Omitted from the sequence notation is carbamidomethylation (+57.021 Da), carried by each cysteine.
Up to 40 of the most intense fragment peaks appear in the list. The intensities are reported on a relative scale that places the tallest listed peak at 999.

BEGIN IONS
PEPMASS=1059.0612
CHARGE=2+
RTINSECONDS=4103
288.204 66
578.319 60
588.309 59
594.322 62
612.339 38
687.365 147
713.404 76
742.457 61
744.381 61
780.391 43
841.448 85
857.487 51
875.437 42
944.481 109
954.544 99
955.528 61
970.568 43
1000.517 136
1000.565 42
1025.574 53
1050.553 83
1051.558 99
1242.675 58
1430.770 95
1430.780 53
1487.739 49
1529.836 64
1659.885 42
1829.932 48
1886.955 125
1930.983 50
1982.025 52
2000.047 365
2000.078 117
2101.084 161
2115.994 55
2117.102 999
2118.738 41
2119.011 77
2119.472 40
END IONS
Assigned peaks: 588.309 [y5] | 687.365 [y6 +V] | 713.404 [b8] | 841.448 [b9 +Q] | 954.544 [b10 +I] | 1025.574 [b11 +A] | 1430.770 [b14 +EYI] | 1529.836 [b15 +V] | 1886.955 [b18 +ENN] | 2000.047 [b19 +L] | 1000.517 [b19^2] | 1982.025 [b19-H2O] | 1050.553 [precursor-NH3^2]
Suggested sequence: KGAATNAVQIAEYIVENNLV
Estimated probability: 0.90
PTMs: none
Formula: C93H153N25O31
Theoretical neutral mass: 2116.1164 Da
Explained intensity: 35%
Backbone bonds with an ion: 8 of 19
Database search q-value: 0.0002
Source protein: Aspartate-semialdehyde dehydrogenase (asd, A0A3M7TC53)
Location: 311-330
Species: Chryseobacterium nematophagum
Observed mass: 2116.108 Da
Stretches of unproven order: K1-V8, E12-I14, E16-N18
Apparently also in the isolation window: VSTGATLNMNGTLDNQVIIR (2+), giving 288.204 [y2] | 742.457 [y6] | 857.487 [y7] | 970.568 [y8] | 1242.675 [y11]

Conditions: Species sampled: Chryseobacterium nematophagum. Sample conditions: material: culture supernatant (secreted proteins); genotype: wild type; time: overnight culture; extract: TCA precipitation. Cleavage enzyme: trypsin. Mass spectrometer used: timsTOF HT.